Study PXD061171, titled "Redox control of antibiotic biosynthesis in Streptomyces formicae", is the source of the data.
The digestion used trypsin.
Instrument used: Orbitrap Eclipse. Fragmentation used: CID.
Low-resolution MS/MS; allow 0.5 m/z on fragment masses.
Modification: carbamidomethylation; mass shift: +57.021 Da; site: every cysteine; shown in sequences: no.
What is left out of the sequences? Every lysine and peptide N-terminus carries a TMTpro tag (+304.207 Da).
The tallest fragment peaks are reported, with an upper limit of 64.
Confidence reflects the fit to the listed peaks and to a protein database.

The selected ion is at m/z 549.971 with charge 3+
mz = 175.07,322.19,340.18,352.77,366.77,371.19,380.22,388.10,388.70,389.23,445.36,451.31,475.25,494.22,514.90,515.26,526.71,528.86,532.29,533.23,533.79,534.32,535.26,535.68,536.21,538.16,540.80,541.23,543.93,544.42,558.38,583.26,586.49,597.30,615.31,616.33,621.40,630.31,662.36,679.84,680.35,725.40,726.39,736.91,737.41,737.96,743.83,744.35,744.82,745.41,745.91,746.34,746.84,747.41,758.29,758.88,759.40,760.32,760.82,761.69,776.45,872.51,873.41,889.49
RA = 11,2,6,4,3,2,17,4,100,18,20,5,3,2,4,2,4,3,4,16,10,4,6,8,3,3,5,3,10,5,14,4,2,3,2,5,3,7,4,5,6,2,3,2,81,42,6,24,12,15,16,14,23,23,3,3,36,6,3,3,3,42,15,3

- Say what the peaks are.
  y1 +R	175.07
y3 +VD	389.23
y5 +GS	533.23
y6 +E	662.36
y7 +P	759.40
y7^2	380.22
y8 +L	872.51
b4	776.45
b4^2	388.70
b5 +L	889.49
b5^2	445.36
b7^2 +PE	558.38
b11^2	737.41
y5-H2O	515.26
precursor-H2O^3	543.93
y7 isotope	760.32
y8 isotope	873.41

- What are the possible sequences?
  RVTDLPEGSVDR (prob. 0.99)

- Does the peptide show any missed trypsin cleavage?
  1 left uncut: after R1.

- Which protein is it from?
  Siderophore biosynthesis non-ribosomal peptide synthetase modules (KY5_3423, A0A291Q9R1), residues 232 to 243.

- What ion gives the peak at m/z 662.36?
  The m/z 662.36 peak is y6, meaning the last 6 residues (EGSVDR), charge 1+.